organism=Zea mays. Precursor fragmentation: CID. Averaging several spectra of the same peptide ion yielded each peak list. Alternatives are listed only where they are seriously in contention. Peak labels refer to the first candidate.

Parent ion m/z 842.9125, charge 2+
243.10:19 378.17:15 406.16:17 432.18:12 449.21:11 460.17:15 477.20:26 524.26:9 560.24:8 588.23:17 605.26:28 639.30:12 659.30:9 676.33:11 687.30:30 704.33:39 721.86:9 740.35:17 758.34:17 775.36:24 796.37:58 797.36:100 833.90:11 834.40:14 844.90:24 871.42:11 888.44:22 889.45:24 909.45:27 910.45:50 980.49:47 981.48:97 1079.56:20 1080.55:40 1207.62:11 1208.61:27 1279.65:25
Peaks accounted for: 524.26 y4 | 639.30 y5 +N(deam) | 740.35 y6 +T | 797.36 y7 +G | 910.45 y8 +I | 981.48 y9 +A | 1080.55 y10 +V | 1208.61 y11 +Q | 1279.65 y12 +A | 721.86 y13(2+) +Y | 243.10 b3 +GNA | 406.16 b4 +Y | 477.20 b5 +A | 605.26 b6 +Q | 704.33 b7 +V | 775.36 b8 +A | 888.44 b9 +I | 460.17 b5-17 | 588.23 b6-17 | 687.30 b7-17 | 758.34 b8-17 | 871.42 b9-17 | 378.17 a4 | 449.21 a5 | 676.33 a7 | 833.90 precursor-18(2+) | 834.40 precursor-17(2+) | 889.45 b9+i
Best candidate: GNAYAQVAIGTN(deam)DVYK
Posterior probability: 99%
Calculated monoisotopic mass: 1683.8104 Da